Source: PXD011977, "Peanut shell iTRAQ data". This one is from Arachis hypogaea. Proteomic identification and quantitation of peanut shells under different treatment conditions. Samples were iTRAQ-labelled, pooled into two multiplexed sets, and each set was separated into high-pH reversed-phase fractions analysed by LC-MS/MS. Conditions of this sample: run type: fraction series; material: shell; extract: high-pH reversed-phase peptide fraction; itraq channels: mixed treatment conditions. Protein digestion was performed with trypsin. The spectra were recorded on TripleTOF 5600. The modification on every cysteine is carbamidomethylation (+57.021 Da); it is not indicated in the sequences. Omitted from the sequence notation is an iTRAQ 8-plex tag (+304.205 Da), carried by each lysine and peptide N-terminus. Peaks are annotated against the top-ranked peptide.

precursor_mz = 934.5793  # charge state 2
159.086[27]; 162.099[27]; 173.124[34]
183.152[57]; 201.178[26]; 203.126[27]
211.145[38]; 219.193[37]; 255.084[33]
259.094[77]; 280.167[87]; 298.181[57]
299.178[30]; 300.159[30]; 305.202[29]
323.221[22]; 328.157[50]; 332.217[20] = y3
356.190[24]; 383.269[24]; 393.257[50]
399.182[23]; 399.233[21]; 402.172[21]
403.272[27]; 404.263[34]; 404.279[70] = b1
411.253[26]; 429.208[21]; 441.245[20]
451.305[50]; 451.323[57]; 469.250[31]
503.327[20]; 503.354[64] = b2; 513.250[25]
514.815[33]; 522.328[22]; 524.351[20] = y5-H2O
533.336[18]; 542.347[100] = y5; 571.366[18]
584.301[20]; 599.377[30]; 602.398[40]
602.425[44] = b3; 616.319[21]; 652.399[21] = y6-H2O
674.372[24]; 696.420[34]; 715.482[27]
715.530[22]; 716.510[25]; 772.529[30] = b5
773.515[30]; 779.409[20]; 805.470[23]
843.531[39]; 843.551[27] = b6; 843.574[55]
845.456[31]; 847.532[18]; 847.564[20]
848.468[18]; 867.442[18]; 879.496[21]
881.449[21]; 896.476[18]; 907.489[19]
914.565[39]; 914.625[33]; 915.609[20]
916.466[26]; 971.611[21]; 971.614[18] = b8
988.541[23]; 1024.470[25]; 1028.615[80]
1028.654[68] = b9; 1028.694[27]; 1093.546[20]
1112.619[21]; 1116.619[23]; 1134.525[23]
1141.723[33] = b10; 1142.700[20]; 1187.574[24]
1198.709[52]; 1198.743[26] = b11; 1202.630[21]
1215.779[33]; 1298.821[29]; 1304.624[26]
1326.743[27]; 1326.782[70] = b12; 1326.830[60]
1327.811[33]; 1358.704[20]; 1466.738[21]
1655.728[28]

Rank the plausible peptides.
VVVLGAAGGIGQPLSLL (very strong, 99%)